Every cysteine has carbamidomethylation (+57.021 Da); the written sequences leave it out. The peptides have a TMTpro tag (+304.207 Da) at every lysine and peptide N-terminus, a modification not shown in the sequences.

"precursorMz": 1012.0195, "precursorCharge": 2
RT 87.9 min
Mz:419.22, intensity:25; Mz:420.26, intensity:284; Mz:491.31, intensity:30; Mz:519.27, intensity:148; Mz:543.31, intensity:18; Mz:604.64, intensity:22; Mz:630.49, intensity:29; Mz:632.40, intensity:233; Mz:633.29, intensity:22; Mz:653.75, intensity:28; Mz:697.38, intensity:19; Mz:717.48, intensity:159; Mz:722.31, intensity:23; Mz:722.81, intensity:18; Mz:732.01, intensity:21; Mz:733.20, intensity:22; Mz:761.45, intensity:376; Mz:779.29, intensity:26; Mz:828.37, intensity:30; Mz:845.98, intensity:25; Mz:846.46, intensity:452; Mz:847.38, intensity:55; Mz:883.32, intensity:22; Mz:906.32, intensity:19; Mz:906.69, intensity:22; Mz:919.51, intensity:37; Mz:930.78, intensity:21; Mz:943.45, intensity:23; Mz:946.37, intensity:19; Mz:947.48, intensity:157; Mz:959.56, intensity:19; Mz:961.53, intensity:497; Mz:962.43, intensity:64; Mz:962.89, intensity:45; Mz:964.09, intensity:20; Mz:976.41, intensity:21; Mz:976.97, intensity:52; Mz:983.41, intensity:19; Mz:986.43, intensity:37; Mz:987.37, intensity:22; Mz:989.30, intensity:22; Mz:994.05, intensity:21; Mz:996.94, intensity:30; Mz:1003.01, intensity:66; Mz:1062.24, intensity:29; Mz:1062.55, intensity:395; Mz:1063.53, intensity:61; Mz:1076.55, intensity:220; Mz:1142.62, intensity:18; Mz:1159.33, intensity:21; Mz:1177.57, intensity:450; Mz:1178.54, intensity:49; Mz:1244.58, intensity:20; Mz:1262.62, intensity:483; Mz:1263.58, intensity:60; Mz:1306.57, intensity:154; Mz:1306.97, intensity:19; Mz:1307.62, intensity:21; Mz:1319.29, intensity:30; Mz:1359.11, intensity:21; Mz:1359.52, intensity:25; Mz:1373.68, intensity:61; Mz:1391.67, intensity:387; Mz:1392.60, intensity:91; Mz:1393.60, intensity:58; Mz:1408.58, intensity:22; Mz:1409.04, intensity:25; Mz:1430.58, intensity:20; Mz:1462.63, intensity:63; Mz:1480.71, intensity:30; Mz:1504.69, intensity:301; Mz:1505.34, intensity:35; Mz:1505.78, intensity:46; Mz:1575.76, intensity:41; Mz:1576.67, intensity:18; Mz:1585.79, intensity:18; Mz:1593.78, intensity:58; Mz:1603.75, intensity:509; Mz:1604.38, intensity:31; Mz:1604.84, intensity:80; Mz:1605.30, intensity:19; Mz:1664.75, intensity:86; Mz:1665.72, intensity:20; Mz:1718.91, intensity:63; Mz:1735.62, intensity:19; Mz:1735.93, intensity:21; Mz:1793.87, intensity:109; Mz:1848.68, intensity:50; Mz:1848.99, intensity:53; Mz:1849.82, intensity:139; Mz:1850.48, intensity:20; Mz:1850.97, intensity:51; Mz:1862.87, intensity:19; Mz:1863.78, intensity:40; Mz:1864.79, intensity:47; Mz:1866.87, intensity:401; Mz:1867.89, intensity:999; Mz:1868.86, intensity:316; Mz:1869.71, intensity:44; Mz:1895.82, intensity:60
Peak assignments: 420.26 -> b1, 491.31 -> a2, 519.27 -> b2, 543.31 -> y5, 630.49 -> y6, 632.40 -> b3, 633.29 -> b3 isotope, 717.48 -> y7, 761.45 -> b4, 828.37 -> y8-H2O, 846.46 -> y8, 847.38 -> y8 isotope, 919.51 -> a5, 943.45 -> y9-H2O, 947.48 -> b5, 961.53 -> y9, 962.43 -> y9 isotope, 1003.01 -> precursor-H2O++, 1062.55 -> b6, 1063.53 -> b6 isotope, 1076.55 -> y10, 1177.57 -> b7, 1178.54 -> b7 isotope, 1244.58 -> y11-H2O, 1262.62 -> y11, 1263.58 -> y11 isotope, 1306.57 -> b8, 1373.68 -> y12-H2O, 1391.67 -> y12, 1392.60 -> y12 isotope, 1462.63 -> b10-H2O, 1480.71 -> b10, 1504.69 -> y13, 1575.76 -> b11-H2O, 1585.79 -> y14-H2O, 1593.78 -> b11, 1603.75 -> y14, 1664.75 -> b12, 1665.72 -> b12 isotope, 1718.91 -> b13-NH3, 1735.93 -> b13, 1848.99 -> b14
Top hit: N(+0.98)VLEWDDESSLAALR (prob. 0.99)
Modifications: deamidation on N1; Calculated mass: 2022.0230 Da; Bonds covered: 14 of 14; From protein: O-methyltransferase (KY5_6672c, A0A291QIR9); Protein positions: 250-264; Protein's organism: Streptomyces formicae; Measured neutral mass: 2022.024 Da; Order not fixed by the main ion series: none

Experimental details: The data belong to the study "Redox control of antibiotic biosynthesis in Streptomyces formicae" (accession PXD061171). The sample was prepared from Streptomyces formicae. Recorded for this sample: material: whole-cell biomass; medium: SFM agar; time: 5 days growth. The enzyme used for digestion was trypsin. Fragmentation: CID; instrument: Orbitrap Eclipse. Fragment tolerance: 0.5 m/z.